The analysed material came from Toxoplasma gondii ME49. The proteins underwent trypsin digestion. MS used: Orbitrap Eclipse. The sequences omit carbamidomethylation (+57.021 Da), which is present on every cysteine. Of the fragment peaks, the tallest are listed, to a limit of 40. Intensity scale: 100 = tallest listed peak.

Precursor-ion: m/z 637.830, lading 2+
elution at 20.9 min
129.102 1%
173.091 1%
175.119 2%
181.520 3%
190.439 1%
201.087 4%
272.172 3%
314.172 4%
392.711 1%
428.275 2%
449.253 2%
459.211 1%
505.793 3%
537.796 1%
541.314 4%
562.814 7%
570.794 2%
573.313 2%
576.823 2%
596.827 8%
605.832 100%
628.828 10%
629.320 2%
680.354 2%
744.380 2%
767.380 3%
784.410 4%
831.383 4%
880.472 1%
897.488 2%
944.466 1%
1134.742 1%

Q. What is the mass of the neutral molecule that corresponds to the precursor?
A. It is 1273.645 Da, since (m/z − 1.00728) × 2 gives that value.

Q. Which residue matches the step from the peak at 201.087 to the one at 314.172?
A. The step is 113.085; leucine or isoleucine (L/I) has residue mass 113.084 and matches it.

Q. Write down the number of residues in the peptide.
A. 11 amino acid residues.

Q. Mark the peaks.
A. 173.091 [a2]; 175.119 [y1]; 201.087 [b2]; 272.172 [y2]; 314.172 [b3]; 428.275 [y3]; 505.793 [y9-64^2]; 537.796 [y9^2]; 541.314 [y10-64^2]; 573.313 [y10^2]; 605.832 [p-64^2]; 628.828 [p-18^2]; 629.320 [p-17^2]; 784.410 [y7-64]; 831.383 [y7-17]; 897.488 [y8-64]; 944.466 [y8-17]

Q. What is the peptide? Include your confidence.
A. {"EALLSGM(ox)ERPR": "almost certain"}

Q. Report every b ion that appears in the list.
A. b2 and b3.